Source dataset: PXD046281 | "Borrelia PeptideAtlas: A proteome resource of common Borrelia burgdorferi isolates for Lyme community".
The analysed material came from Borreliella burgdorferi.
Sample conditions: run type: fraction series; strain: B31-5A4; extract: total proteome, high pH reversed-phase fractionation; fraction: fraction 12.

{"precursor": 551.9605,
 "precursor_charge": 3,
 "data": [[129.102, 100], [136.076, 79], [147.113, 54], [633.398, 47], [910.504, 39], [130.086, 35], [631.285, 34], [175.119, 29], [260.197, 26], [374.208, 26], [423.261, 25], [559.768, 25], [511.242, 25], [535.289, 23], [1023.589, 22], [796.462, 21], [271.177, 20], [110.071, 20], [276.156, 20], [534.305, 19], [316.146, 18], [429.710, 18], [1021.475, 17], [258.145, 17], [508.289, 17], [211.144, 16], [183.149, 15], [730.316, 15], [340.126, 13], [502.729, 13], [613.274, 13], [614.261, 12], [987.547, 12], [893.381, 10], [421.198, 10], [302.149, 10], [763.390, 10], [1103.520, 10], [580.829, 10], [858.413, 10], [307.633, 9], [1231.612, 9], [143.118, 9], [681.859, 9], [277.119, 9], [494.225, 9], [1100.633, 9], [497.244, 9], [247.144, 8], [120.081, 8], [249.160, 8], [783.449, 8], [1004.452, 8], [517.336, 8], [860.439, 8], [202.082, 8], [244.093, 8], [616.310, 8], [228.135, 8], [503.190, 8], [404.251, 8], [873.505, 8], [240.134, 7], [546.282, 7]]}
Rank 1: KYSN(+0.98)HINYPIYIK [99%]
Formula: C79H116N18O21 | Error: +2.1 ppm | Share of listed intensity explained: 72% | Bonds covered: 11 of 12 | Measured neutral mass: 1652.860 Da
Annotation: 147.113 y1 +K | 260.197 y2 +I | 423.261 y3 +Y | 633.398 y5 +PI | 796.462 y6 +Y | 910.504 y7 +N | 1023.589 y8 +I | 580.829 y9^2 +H | 681.859 y11^2 +SN(+0.98) | 763.390 y12^2 +Y | 494.225 b4 | 631.285 b5 +H | 316.146 b5^2 | 858.413 b7 +IN | 429.710 b7^2 | 1021.475 b8 +Y | 511.242 b8^2 | 559.768 b9^2 +P | 1231.612 b10 +I | 616.310 b10^2 | 129.102 y1-H2O | 130.086 y1-NH3 | 613.274 b5-H2O | 614.261 b5-NH3 | 307.633 b5-NH3^2 | 421.198 b7-NH3^2 | 1004.452 b8-NH3 | 502.729 b8-NH3^2 | 546.282 precursor-NH3^3 | 183.149 int PI-CO | 211.144 int PI | 228.135 int IN | 340.126 int SN(+0.98)H | 374.208 int YPI | 503.190 int YSN(+0.98)H | 110.071 imm(H) | 136.076 imm(Y)